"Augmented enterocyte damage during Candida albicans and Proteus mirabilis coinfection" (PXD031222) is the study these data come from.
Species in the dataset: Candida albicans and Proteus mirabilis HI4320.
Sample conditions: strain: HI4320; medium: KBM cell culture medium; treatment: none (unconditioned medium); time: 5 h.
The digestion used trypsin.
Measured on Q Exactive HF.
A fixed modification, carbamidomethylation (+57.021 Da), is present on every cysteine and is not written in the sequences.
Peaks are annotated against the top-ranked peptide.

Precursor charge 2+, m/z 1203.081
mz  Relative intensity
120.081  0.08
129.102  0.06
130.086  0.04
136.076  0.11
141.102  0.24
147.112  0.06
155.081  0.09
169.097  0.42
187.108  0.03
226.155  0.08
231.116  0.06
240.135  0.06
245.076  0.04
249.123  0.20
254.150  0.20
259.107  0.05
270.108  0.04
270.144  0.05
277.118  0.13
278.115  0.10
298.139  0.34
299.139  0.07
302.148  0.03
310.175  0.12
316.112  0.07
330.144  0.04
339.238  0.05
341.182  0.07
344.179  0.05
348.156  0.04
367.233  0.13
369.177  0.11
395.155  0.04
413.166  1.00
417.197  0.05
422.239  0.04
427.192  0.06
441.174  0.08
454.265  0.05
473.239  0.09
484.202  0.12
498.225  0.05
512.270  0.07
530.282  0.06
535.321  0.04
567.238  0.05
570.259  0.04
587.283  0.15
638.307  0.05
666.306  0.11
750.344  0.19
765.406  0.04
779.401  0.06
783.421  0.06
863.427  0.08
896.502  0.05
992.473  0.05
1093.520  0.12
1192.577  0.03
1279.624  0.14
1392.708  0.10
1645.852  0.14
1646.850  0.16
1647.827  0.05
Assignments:
147.112,y1
310.175,y2
473.239,y3
587.283,y4
750.344,y5
863.427,y6
992.473,y7
1093.520,y8
1192.577,y9
1279.624,y10
1392.708,y11
1645.852,y14
277.118,b2
348.156,b3
129.102,y1-H2O
130.086,y1-NH3
570.259,y4-NH3
259.107,b2-H2O
330.144,b3-H2O
427.192,b4-H2O
249.123,a2
240.135,APA internal
254.150,PGV internal
270.108,DPG internal
298.139,PAE internal
316.112,AED internal
344.179,TEI internal
367.233,PGVI internal
369.177,APAE internal
413.166,PAED internal
417.197,SVTE internal
441.174,YNY internal
454.265,PGVIS internal
567.238,PAEDPG internal
120.081,F immonium
136.076,Y immonium
1646.850,y14 13C
Possible identities:
* EFAPAEDPGVISVTEIYNYYK [confident]
Calculated mass: 2404.1475 Da
Intensity explained: 68%
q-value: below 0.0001